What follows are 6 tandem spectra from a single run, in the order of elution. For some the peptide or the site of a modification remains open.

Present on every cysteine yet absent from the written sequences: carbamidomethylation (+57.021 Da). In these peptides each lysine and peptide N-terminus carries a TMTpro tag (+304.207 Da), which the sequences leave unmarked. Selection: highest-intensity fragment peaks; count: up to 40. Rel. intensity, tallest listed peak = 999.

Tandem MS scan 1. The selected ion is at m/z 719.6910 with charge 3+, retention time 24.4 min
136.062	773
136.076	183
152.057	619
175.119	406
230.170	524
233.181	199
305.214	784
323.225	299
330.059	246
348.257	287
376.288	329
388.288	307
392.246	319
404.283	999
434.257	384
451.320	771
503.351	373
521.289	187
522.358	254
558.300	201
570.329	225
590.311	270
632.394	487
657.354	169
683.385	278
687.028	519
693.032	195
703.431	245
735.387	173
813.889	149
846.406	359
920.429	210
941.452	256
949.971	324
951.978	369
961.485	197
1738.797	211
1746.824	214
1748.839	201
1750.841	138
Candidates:
#1 SES[+79.9663]GGSEYGTGPGRK 0.85
#2 something else 0.15
Fragment ions:
y1 +K: 451.320
y8^2+: 570.329
y12^2+: 735.387
b1 +S: 392.246
b2 +E: 521.289
b3-H3PO4: 590.311
b7-H3PO4: 920.429
prec-H3PO4^3+: 687.028
imm Y: 136.076
intact tag: 305.214

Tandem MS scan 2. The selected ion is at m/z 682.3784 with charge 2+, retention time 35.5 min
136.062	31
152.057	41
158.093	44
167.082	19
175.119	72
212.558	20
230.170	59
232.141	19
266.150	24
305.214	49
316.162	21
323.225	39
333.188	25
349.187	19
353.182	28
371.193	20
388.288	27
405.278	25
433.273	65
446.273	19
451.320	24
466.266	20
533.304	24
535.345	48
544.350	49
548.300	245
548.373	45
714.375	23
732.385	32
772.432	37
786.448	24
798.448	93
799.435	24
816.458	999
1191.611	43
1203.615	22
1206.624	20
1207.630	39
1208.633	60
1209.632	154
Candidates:
#1 QDPSVSLTGR 0.99
Fragment ions:
y1 +R: 175.119
y2 +G: 232.141
y3 +T: 333.188
y4 +L: 446.273
y5 +S: 533.304
y8 +PSV: 816.458
b1 +Q: 433.273
b2 +D: 548.300
b4 +PS: 732.385
y1-NH3: 158.093
y3-NH3: 316.162
y8-H2O: 798.448
y8-NH3: 799.435
b4-H2O: 714.375
a1: 405.278
int(PSVS): 371.193
intact tag: 305.214

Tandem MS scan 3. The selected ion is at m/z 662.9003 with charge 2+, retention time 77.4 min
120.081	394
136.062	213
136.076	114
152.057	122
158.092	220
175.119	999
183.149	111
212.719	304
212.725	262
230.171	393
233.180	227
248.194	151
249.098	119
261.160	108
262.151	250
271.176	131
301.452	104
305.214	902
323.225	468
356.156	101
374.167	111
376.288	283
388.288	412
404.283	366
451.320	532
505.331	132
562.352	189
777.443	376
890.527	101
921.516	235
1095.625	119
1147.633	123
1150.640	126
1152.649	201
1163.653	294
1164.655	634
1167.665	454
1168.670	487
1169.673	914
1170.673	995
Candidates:
#1 VTGSQLFLR 0.99
Fragment ions:
y1 +R: 175.119
y8: 921.516
b1 +V: 404.283
b2 +T: 505.331
b3 +G: 562.352
b5 +SQ: 777.443
b6 +L: 890.527
y1-NH3: 158.092
y2-NH3: 271.176
a1: 376.288
int(TGSQ): 374.167
imm F: 120.081
intact tag: 305.214

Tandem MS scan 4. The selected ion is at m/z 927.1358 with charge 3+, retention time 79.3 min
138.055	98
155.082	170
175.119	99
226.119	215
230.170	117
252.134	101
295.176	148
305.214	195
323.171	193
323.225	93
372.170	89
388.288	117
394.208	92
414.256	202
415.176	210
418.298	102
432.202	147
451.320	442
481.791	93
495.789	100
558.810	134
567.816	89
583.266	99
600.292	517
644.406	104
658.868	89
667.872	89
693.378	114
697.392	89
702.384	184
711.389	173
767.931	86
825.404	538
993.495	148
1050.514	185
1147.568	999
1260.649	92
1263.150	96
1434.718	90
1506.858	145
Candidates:
#1 LSRPS[+79.9663]YGSISSLPGPAPQPAPCR 0.95
#2 LS[+79.9663]RPSYGSISSLPGPAPQPAPCR 0.05
Fragment ions (best match):
y1 +R: 175.119
y3 +PC: 432.202
y5 +PA: 600.292
y7 +PQ: 825.404
y9 +PA: 993.495
y10 +G: 1050.514
y11 +P: 1147.568
y12 +L: 1260.649
y14 +SS: 1434.718
b1 +L: 418.298
y3-NH3: 415.176
y5-NH3: 583.266
b3-NH3: 644.406
b5-H3PO4^2+: 414.256
b6-H3PO4^2+: 495.789
b8-H3PO4^2+: 567.816
b10-H3PO4^2+: 667.872
b11-H3PO4^2+: 711.389
b12-H3PO4^2+: 767.931
int(PG): 155.082
int(PQ): 226.119
int(PGP): 252.134
int(PQP): 323.171
int(PAPQ): 394.208
intact tag: 305.214

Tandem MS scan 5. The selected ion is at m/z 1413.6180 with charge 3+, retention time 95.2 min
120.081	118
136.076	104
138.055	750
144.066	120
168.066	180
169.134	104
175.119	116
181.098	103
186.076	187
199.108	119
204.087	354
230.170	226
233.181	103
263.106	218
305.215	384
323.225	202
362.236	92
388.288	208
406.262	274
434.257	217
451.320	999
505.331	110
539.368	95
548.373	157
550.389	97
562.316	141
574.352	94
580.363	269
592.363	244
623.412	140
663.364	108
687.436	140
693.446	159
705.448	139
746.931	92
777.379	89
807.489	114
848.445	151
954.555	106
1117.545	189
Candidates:
#1 EQTGQM[+15.9949]ADHLEGLS[+79.9663]S[+79.9663]DDEETSTDITNFNLEK 0.10
#2 EQTGQM[+15.9949]ADHLEGLSS[+79.9663]DDEETS[+79.9663]TDITNFNLEK 0.10
#3 EQTGQM[+15.9949]ADHLEGLSS[+79.9663]DDEETSTDIT[+79.9663]NFNLEK 0.05
#4 EQTGQM[+15.9949]ADHLEGLS[+79.9663]SDDEETS[+79.9663]TDITNFNLEK 0.05
#5 something else 0.70
Fragment ions (best match):
y1 +K: 451.320
y2 +E: 580.363
y3 +L: 693.446
y4 +N: 807.489
y5 +F: 954.555
b1 +E: 434.257
b2 +Q: 562.316
b3 +T: 663.364
b5 +GQ: 848.445
b8-CH4SO: 1117.545
a1: 406.262
imm F: 120.081
intact tag: 305.215

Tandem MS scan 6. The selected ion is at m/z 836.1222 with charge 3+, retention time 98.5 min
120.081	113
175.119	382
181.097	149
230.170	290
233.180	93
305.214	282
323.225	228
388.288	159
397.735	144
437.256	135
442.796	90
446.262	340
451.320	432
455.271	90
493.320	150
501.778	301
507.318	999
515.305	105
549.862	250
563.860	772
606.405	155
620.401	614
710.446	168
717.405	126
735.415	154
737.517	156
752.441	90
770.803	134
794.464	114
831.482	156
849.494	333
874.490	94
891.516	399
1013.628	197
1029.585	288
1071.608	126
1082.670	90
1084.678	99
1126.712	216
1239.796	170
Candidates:
#1 KFELLPT[+79.9663]PPLS[+79.9663]PSRR 0.90
#2 KFELLPT[+79.9663]PPLSPS[+79.9663]RR 0.05
Fragment ions (best match):
y1 +R: 175.119
y4 +PSR: 515.305
b1 +K: 737.517
b2^2+ +F: 442.796
b3 +E: 1013.628
b3^2+: 507.318
b4 +L: 1126.712
b4^2+: 563.860
b5 +L: 1239.796
b5^2+: 620.401
y7-H3PO4: 794.464
y7-H3PO4^2+: 397.735
y8-H3PO4: 891.516
y8-H3PO4^2+: 446.262
b7-H3PO4^2+: 710.446
imm F: 120.081
intact tag: 305.214

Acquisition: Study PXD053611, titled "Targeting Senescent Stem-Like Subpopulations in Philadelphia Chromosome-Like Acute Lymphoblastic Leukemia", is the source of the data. The biological source of the sample is Mus musculus. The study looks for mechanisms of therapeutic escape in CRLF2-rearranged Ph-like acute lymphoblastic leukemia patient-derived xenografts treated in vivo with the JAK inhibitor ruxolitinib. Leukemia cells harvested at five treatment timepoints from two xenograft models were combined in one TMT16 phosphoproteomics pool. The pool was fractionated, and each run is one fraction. The sample: run type: fraction series; material: leukemia cells from xenograft; health: CRLF2-rearranged Ph-like B-cell acute lymphoblastic leukemia; treatment: ruxolitinib in vivo; extract: TiO2 phosphopeptide enrichment; mixed channels: ruxolitinib 0, 3, 7, 28, 56 days in two xenograft models; fraction: 15. Proteolysis was carried out with trypsin. Fragmentation was carried out by HCD, with Q Exactive HF as the instrument.